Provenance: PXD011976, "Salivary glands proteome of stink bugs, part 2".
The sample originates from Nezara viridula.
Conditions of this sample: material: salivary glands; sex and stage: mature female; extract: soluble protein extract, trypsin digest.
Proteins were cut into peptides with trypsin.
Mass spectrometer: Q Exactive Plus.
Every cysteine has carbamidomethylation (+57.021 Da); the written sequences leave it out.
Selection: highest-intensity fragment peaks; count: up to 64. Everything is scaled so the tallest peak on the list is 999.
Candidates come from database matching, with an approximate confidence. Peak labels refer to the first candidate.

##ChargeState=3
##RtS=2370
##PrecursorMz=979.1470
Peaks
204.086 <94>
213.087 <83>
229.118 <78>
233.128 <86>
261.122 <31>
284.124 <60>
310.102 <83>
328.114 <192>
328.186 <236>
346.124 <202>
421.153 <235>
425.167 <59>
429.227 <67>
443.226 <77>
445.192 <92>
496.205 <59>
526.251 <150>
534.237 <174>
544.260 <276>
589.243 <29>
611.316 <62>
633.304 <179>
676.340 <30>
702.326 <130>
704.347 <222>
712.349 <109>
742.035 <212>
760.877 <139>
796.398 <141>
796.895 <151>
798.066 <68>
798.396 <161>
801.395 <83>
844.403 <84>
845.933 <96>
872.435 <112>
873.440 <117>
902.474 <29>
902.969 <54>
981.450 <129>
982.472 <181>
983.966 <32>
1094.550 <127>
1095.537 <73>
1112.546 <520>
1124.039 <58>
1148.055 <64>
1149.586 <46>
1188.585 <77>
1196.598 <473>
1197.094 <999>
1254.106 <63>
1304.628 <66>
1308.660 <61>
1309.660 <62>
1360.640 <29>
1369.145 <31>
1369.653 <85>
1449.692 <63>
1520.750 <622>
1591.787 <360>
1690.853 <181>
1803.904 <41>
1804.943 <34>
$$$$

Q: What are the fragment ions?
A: {"int. DP": 213.087, "int. VE": 229.118, "int. PY-CO": 233.128, "int. PY": 261.122, "int. DPA": 284.124, "int. ETD-H2O": 328.114, "b3": 328.186, "int. ETD": 346.124, "int. PYC": 421.153, "b4": 429.227, "int. VETD": 445.192, "b5-H2O": 526.251, "int. PYCI": 534.237, "b5": 544.260, "int. PAPYC": 589.243, "int. PYCIV": 633.304, "int. PAPYCI": 702.326, "int. PYCIVA": 704.347, "b7": 712.349, "y13++": 760.877, "y14++": 796.398, "y14++ iso1": 796.895, "y7": 844.403, "y15++": 845.933, "y16++": 902.474, "y16++ iso1": 902.969, "y8": 981.450, "y9": 1094.550, "y19++": 1112.546, "y20++": 1148.055, "y21++": 1196.598, "y21++ iso1": 1197.094, "y22++": 1254.106, "y23++": 1304.628, "y11": 1308.660, "y11 iso1": 1309.660, "y24-NH3++": 1360.640, "y24++": 1369.145, "y24++ iso1": 1369.653, "y13": 1520.750, "y14": 1591.787, "y15": 1690.853}

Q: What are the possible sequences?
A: VVETDPAPYCIVAPDTIIHCEGTHIK (0.99)

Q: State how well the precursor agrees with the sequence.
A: The deviation from the calculated m/z of 979.1491 is -2.2 ppm.

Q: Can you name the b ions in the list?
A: b3, b4, b5 and b7.

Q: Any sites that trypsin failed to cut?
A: Zero missed sites.